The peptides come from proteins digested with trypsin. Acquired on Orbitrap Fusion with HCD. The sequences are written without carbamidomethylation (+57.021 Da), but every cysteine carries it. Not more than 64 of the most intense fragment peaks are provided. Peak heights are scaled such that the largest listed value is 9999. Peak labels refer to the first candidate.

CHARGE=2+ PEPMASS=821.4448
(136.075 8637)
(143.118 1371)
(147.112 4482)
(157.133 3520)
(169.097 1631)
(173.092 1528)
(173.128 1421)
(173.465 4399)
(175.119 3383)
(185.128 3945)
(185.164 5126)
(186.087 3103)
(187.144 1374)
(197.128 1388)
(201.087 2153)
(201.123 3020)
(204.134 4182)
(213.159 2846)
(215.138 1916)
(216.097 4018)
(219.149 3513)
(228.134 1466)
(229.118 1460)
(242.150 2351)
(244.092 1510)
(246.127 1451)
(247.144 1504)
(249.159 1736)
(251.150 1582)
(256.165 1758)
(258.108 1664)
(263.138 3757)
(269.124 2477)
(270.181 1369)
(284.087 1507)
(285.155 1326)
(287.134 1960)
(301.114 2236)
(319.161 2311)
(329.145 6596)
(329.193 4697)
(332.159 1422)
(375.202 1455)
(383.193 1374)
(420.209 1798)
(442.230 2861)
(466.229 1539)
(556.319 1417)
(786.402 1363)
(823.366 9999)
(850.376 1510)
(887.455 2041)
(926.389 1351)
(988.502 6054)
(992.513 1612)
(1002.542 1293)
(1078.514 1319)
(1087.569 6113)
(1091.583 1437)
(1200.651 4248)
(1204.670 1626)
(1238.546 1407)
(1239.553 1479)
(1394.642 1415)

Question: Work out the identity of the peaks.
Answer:
mz,ion
173.092,a2
175.119,y1
201.087,b2
329.145,b3
329.193,y3
442.230,b4
556.319,y5
786.402,y7
887.455,y8
988.502,y9
1087.569,y10
1200.651,y11

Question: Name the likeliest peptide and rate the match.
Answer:
#1 AEQILVTTTENIPGR (confidence 0.99)

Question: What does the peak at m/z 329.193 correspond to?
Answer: The ion y3 gives the peak at m/z 329.193; it corresponds to the last 3 residues (PGR), charge 1+.

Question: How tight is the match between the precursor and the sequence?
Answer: Error +1.0 ppm vs. calculated m/z 821.4440.

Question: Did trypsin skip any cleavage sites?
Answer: Zero.

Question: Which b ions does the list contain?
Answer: b2, b3 and b4.